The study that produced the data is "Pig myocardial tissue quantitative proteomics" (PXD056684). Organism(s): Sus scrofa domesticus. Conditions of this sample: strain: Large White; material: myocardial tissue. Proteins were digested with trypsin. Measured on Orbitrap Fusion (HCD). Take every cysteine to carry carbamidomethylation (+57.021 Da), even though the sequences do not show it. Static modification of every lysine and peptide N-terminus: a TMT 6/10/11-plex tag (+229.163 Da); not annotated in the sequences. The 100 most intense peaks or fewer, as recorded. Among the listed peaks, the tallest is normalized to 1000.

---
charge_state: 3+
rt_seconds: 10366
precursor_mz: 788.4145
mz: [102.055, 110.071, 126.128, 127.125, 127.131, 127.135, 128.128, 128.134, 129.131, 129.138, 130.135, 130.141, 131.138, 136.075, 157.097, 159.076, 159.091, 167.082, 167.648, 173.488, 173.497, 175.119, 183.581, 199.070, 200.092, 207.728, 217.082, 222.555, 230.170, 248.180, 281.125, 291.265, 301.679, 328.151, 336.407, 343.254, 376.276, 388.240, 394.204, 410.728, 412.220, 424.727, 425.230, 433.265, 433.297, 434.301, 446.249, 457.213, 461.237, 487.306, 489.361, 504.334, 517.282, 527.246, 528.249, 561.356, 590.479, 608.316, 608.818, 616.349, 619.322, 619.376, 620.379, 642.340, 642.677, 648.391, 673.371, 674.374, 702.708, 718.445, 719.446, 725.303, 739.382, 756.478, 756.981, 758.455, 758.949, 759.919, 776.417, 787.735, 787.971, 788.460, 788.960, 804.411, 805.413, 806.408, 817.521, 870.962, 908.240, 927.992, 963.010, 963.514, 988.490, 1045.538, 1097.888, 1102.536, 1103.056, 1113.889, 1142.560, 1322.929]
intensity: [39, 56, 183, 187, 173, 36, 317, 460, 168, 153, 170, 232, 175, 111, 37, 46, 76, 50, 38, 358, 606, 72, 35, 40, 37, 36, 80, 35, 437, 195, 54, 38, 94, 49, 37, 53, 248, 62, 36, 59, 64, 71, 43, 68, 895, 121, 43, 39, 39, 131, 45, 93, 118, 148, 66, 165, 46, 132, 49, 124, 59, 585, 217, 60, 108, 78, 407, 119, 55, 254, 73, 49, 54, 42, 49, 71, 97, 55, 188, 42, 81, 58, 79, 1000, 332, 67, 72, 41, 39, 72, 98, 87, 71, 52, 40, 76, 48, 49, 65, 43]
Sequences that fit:
- SAVEGMPSNLDSEVVWGK	99%
Modifications: only the fixed ones; Molecular formula: C98[13C]8H169N23[15N]2O33S; Matched intensity: 64%; Measured neutral mass: 2362.222 Da
Marked peaks: 376.276 is y1 +K, 433.297 is y2 +G, 619.376 is y3 +W, 718.445 is y4 +V, 817.521 is y5 +V, 388.240 is b2 +SA, 487.306 is b3 +V, 616.349 is b4 +E, 673.371 is b5 +G, 804.411 is b6 +M, 988.490 is b8 +PS, 1102.536 is b9 +N, 301.679 is y3-NH3(2+), 776.417 is a6, 199.070 is int(SE-H2O), 217.082 is int(SE), 412.220 is int(PSNL), 527.246 is int(PSNLD), 102.055 is Imm-E, 159.091 is Imm-W, 230.170 is intact tag, 126.128 is tag reporter, 127.125 is tag reporter, 127.131 is tag reporter, 127.135 is tag reporter, 128.128 is tag reporter, 128.134 is tag reporter, 129.131 is tag reporter, 129.138 is tag reporter, 130.135 is tag reporter, 130.141 is tag reporter, 131.138 is tag reporter, 434.301 is y2 iso1, 528.249 is int(PSNLD) iso1, 620.379 is y3 iso1, 674.374 is b5 iso1, 719.446 is y4 iso1, 805.413 is b6 iso1